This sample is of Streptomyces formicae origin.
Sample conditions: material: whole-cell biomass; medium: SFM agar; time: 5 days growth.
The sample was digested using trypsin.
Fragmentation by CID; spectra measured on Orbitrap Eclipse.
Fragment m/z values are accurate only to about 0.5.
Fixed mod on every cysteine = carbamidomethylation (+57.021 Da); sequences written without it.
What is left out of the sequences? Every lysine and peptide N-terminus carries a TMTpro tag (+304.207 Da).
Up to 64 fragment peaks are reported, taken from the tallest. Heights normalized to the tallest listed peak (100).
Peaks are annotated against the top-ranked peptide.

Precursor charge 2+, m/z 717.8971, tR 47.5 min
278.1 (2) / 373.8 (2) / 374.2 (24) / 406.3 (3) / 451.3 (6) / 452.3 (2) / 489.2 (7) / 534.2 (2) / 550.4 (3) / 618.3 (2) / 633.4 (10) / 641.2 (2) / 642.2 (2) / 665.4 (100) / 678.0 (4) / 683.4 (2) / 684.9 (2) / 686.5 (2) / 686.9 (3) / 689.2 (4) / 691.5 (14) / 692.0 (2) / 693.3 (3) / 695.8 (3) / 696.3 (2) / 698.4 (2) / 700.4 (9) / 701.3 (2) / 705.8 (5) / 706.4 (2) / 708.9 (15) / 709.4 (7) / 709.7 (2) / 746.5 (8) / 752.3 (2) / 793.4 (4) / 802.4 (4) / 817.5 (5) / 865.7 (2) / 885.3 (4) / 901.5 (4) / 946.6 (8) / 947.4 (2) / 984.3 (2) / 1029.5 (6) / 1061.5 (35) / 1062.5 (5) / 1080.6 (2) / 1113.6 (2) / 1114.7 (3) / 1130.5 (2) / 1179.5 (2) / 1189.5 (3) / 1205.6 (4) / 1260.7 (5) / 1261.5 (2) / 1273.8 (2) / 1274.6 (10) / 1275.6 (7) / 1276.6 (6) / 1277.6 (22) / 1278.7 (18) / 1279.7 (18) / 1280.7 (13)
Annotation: b7 = 1061.5; y4 = 374.2; p-H2O²⁺ = 708.9; b3 = 633.4; b6 = 946.6; b4 = 746.5; y5 = 489.2; y9²⁺ = 451.3; y10 = 1029.5; b10 = 1260.7; b7+i = 1062.5; b5 = 817.5; y8 = 802.4; y7 = 689.2; y9 = 901.5; b9 = 1189.5; b1 = 406.3; y6 = 618.3; b6+i = 947.4
Peptide call: TQVLAEDGAAR
Estimated confidence: 99%
PTMs: only the fixed ones | Elemental formula: C54[13C]7H104N16[15N]2O21 | Monoisotopic mass: 1433.7799 Da | Precursor mass error: -0.2 ppm | Explained intensity: 34% | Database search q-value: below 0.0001 | Organism: Streptomyces formicae | Precursor neutral mass: 1433.780 Da